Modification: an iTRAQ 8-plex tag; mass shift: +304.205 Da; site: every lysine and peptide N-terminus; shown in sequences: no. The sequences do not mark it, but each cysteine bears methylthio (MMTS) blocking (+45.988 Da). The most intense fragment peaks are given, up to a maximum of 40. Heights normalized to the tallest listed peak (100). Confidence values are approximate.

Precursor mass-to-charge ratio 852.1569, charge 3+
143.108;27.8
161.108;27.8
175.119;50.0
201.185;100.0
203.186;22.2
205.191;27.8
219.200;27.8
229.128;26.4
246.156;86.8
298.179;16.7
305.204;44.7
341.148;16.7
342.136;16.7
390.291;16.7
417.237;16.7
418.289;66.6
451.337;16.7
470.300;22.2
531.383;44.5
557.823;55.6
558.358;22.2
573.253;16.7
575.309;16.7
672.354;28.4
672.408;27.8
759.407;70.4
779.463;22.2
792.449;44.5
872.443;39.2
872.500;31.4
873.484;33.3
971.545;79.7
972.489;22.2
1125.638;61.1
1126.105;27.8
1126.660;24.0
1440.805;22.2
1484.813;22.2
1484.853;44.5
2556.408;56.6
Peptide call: LLSRPQDALEGVVLSPSLEAR (confident)
Modifications: only the fixed ones; Chemical formula: C105[13C]7H192N31[15N]O35; Monoisotopic mass: 2553.4433 Da; Mass error: +2.2 ppm; Explained intensity: 47%; Bonds covered: 11 of 20; Source protein: ATPase family AAA domain-containing protein 3A (ATAD3A, Q9NVI7); Protein's organism: Homo sapiens; Stretches of unproven order: S3-D7, A8-G11, S17-E19
Annotation: 175.119 [y1], 246.156 [y2], 575.309 [y5], 672.354 [y6], 759.407 [y7], 872.500 [y8], 971.545 [y9], 1440.805 [y14], 418.289 [b1], 531.383 [b2], 557.823 [b7^2+], 1484.853 [b11], 792.449 [b12^2+], 229.128 [y2-NH3], 341.148 [int. PQD]

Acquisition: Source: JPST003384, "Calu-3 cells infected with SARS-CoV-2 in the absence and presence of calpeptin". The sample analysed here came from Homo sapiens. Conditions of this sample: strain: Calu-3; material: cells. The proteins were cleaved with trypsin. Recorded on TripleTOF 5600.